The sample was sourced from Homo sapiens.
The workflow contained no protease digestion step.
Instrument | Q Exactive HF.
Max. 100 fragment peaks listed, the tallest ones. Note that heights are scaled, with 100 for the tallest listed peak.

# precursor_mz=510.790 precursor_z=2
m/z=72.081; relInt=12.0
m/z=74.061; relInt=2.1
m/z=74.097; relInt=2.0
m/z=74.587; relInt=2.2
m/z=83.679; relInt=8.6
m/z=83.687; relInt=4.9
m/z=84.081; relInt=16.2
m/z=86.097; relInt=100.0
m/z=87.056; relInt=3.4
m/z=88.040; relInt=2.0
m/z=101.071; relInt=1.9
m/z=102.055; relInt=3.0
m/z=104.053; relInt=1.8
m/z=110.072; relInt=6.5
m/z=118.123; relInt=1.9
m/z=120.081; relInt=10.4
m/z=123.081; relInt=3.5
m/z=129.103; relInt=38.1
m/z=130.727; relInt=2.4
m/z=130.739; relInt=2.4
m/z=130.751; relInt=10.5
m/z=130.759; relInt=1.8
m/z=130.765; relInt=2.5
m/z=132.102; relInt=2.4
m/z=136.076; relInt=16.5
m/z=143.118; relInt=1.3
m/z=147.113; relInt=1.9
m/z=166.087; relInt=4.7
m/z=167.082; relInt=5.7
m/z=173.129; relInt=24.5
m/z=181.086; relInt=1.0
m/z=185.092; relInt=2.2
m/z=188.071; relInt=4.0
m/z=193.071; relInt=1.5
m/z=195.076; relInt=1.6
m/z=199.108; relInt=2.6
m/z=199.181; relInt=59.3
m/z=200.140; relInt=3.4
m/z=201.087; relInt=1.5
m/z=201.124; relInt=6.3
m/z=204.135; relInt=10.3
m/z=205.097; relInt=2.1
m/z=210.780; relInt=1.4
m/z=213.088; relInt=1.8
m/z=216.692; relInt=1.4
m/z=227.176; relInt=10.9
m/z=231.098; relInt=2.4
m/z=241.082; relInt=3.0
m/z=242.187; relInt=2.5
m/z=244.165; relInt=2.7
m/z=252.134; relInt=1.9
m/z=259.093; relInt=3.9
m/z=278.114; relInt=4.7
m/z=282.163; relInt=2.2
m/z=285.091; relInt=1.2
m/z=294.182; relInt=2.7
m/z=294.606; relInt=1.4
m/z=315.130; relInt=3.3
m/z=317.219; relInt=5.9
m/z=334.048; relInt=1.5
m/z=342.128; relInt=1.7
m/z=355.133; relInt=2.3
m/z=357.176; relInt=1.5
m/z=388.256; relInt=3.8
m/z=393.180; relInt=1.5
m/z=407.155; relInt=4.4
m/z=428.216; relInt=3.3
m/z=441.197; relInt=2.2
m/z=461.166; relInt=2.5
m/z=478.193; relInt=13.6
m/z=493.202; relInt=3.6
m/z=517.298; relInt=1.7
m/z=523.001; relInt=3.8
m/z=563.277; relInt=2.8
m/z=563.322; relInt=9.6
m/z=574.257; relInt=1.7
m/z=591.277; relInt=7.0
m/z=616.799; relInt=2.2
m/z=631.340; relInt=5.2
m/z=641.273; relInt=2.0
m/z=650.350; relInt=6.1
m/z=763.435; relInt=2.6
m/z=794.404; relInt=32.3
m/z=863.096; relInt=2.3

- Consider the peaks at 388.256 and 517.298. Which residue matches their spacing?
  The interval measures 129.042 and matches glutamate (E), residue mass 129.043.

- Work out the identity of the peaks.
  204.135 = y2 | 317.219 = y3 | 388.256 = y4 | 517.298 = y5 | 631.340 = y6 | 794.404 = y7 | 227.176 = b2 | 199.181 = a2 | 201.087 = internal-EA | 242.187 = internal-LK | 278.114 = internal-YN | 315.130 = internal-NEA | 407.155 = internal-YNE | 428.216 = internal-NEAL | 478.193 = internal-YNEA | 84.081 = immonium K-NH3 | 86.097 = immonium L/I | 87.056 = immonium N | 102.055 = immonium E | 136.076 = immonium Y

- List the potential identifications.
  LIYNEALKG (99%)

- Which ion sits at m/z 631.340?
  The ion at m/z 631.340 is y6, corresponding to the last 6 residues (NEALKG), charge 1+.

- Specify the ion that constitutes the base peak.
  The ion at m/z 86.097 is immonium L/I, corresponding to the immonium ion of leucine or isoleucine.